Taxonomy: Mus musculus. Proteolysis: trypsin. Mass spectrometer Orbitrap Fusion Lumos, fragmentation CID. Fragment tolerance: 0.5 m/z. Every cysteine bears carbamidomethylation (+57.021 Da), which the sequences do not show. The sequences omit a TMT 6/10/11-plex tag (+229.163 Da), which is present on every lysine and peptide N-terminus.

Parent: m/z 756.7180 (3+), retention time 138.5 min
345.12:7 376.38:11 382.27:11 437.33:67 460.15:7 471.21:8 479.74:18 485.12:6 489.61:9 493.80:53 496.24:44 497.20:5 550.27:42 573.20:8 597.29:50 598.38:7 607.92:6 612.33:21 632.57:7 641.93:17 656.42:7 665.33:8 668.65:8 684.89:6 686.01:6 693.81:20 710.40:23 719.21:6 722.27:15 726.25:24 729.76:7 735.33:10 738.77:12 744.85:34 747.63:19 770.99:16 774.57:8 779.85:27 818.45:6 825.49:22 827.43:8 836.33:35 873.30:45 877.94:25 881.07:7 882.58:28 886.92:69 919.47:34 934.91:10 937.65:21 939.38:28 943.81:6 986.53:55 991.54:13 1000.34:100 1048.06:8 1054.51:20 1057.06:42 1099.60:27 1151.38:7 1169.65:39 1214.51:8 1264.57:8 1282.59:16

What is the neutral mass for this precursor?
2267.132 Da, where the mass equals 3 times (m/z − 1.00728).

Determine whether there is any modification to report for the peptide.
Yes, specifically oxidation on M6.

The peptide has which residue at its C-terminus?
H = histidine.

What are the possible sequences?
{"DGPLNM(ox)ILDDGGDLTNLIH": "99%"}

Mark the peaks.
345.12 [b1]; 382.27 [y3]; 437.33 [b6^2]; 471.21 [a3]; 493.80 [b7^2]; 496.24 [y4]; 497.20 [y4+i]; 550.27 [b8^2]; 597.29 [y5]; 598.38 [y5+i]; 607.92 [b9^2]; 612.33 [b4]; 641.93 [y12^2]; 656.42 [b10-H2O^2]; 665.33 [b10^2]; 684.89 [b11-H2O^2]; 693.81 [b11^2]; 710.40 [y6]; 722.27 [b12^2]; 726.25 [b5]; 770.99 [b13-H2O^2]; 779.85 [b13^2]; 825.49 [y7]; 827.43 [b14-H2O^2]; 836.33 [b14^2]; 873.30 [b6]; 877.94 [b15-H2O^2]; 882.58 [y8]; 886.92 [b15^2]; 934.91 [b16-H2O^2]; 939.38 [y9]; 986.53 [b7]; 991.54 [b17-H2O^2]; 1000.34 [b17^2]; 1048.06 [b18-H2O^2]; 1054.51 [y10]; 1057.06 [b18^2]; 1099.60 [b8]; 1169.65 [y11]; 1214.51 [b9]; 1264.57 [y12-H2O]; 1282.59 [y12]

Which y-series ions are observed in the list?
y3, y4, y5, y6, y7, y8, y9, y10, y11 and y12.